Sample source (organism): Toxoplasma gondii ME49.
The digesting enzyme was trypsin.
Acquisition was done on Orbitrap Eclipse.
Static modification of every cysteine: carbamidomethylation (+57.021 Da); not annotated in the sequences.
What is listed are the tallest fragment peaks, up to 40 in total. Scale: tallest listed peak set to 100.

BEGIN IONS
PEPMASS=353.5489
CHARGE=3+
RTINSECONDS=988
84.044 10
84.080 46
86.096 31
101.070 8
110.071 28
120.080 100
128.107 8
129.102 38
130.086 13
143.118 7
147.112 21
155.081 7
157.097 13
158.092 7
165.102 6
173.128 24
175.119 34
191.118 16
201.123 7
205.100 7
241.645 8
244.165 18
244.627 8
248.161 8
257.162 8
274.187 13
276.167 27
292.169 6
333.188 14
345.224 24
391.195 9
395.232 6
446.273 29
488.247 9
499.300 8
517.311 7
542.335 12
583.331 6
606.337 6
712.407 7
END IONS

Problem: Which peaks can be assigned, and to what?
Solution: y1+ 175.119, y2+ 274.187, y3+ 345.224, y4+ 446.273, y5+ 517.311, b2+ 201.123, b6+ 542.335, y1-NH3+ 158.092, y2-NH3+ 257.162, y5-H2O+ 499.300, y8-H2O+ 712.407, a2+ 173.128, imm. K-NH3 84.080, imm. L/I 86.096

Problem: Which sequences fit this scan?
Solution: SLKGGVATAVR
Estimated probability: 99%

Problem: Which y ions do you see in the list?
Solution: y1, y2, y3, y4 and y5.

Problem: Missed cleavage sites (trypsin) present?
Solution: 1 altogether: after K3.

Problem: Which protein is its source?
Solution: Transmembrane protein (TGME49_259040, S8GLI1), residues 193 to 203.

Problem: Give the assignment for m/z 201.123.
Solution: The peak at m/z 201.123 is the ion b2+, which here means the first 2 residues (SL), charge 1+.